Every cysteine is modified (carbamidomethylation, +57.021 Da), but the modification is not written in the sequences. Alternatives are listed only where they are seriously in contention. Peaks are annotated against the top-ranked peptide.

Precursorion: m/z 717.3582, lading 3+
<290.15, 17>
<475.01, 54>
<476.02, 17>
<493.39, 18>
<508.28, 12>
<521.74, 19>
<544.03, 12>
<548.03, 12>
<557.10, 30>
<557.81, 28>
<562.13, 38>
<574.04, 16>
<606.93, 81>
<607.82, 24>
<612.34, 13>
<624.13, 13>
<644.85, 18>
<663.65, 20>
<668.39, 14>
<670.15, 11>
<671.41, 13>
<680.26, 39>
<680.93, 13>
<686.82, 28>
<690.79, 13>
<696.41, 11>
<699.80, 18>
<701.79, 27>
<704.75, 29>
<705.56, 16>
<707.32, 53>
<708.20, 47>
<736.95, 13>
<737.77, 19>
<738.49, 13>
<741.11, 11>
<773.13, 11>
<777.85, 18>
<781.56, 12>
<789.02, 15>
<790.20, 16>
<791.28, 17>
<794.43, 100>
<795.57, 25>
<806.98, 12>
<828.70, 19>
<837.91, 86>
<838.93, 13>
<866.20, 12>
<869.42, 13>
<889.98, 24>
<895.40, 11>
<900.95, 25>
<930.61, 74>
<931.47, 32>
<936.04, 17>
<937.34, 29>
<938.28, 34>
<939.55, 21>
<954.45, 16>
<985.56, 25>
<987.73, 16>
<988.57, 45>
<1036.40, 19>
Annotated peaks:
290.15 y2 +DR
475.01 y4 +NA
562.13 y5 +S
790.20 y7 +DI
937.34 y8 +F
1036.40 y9 +V
985.56 b11
493.39 b11^2
521.74 b12^2 +G
557.10 b13^2 +A
606.93 b14^2 +V
680.26 b15^2 +F
737.77 b16^2 +D
794.43 b17^2 +I
837.91 b18^2 +S
930.61 b20^2 +NA
476.02 y4 13C
Shortlist:
- RGTGGVDTAAVGAVFDISNADR with an M+1 precursor (85%)
- RGTGGVDTAAVGAVFDISN[Deamidated]ADR (5%)
Elemental formula: C89H145N29O33 | Share of listed intensity explained: 43% | Bonds covered: 9 of 21

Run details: Digestion protease: trypsin. The technique used to fragment the peptides was CID. The fragment scans are low resolution (about ±0.5 m/z).